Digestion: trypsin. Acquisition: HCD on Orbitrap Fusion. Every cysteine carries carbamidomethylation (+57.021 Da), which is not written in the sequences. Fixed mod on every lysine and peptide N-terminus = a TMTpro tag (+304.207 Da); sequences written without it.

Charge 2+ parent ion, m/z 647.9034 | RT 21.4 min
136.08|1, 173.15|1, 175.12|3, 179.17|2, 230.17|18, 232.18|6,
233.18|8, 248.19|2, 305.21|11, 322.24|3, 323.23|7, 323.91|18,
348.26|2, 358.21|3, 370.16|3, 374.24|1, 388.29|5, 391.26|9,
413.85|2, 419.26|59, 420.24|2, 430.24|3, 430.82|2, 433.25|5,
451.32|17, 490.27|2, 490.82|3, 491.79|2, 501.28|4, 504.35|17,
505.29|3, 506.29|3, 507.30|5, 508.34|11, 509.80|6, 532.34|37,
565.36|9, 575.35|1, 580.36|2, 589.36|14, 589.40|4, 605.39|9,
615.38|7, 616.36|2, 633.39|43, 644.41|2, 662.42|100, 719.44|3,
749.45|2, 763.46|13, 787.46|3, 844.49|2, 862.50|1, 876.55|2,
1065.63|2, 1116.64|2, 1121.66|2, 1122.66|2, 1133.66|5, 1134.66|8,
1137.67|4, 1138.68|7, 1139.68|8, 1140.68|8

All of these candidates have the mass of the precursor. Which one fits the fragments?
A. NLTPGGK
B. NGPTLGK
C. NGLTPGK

A
b and y ions matched to peaks: 11 for A, 6 for B and 8 for C.

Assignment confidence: 0.99
Identified fragments: 305.21 [cleaved tag]; 391.26 [a1]; 419.26 [b1]; 451.32 [y1]; 504.35 [a2]; 508.34 [y2]; 532.34 [b2]; 565.36 [y3]; 605.39 [a3]; 615.38 [b3-H2O]; 616.36 [b3-NH3]; 633.39 [b3]; 644.41 [y4-H2O]; 662.42 [y4]; 763.46 [y5]; 787.46 [b5]; 844.49 [b6]; 876.55 [y6]